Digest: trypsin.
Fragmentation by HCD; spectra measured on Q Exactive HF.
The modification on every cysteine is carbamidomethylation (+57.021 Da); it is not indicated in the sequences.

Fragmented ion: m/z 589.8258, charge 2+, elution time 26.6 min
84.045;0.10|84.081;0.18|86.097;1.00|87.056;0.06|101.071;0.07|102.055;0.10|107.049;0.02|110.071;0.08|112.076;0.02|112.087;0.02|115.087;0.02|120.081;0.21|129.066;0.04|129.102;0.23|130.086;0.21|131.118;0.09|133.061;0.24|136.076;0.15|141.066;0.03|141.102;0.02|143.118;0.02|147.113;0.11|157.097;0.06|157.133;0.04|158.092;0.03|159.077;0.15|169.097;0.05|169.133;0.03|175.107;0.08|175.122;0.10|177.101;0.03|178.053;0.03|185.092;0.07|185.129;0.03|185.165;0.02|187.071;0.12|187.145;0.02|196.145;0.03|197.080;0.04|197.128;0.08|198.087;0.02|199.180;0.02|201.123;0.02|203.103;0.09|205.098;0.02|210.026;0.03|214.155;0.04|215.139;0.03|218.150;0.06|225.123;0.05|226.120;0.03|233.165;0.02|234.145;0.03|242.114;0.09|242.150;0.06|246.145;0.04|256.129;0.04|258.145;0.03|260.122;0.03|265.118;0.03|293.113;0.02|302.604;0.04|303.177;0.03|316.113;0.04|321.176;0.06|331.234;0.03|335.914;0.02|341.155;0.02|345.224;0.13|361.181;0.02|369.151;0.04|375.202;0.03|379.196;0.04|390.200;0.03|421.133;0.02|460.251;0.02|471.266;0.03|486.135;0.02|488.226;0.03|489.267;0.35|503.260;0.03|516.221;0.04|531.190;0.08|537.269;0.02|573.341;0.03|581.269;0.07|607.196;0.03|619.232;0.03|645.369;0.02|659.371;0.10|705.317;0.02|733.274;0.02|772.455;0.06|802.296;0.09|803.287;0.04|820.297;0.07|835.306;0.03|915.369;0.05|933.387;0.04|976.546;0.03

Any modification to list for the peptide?
None.

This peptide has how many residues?
It has 12 residues.

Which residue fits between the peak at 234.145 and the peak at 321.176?
The gap amounts to 87.031; the matching residue is serine (S) at residue mass 87.032.

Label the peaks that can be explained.
84.08 K-NH3 immonium, 86.10 L/I immonium, 120.08 F immonium, 129.10 y1-H2O, 130.09 y1-NH3, 147.11 y1, 175.11 a2, 185.09 b2-H2O, 203.10 b2, 234.15 y2, 242.11 b3-H2O, 256.13 internal PAS, 260.12 b3, 321.18 y3, 375.20 internal GFLG, 489.27 y5, 659.37 y7, 772.46 y8, 976.55 y10

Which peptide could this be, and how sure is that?
TTGFLGIPASSK
Assignment confidence: confident
Alternative assignments: none in contention

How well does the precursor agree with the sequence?
From the calculated m/z, 589.8244, an error of +2.3 ppm follows.

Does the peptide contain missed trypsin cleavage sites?
No missed cleavages.

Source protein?
Acyl-CoA synthetase (PF3D7_1238800, Q8I535), residues 64 to 75.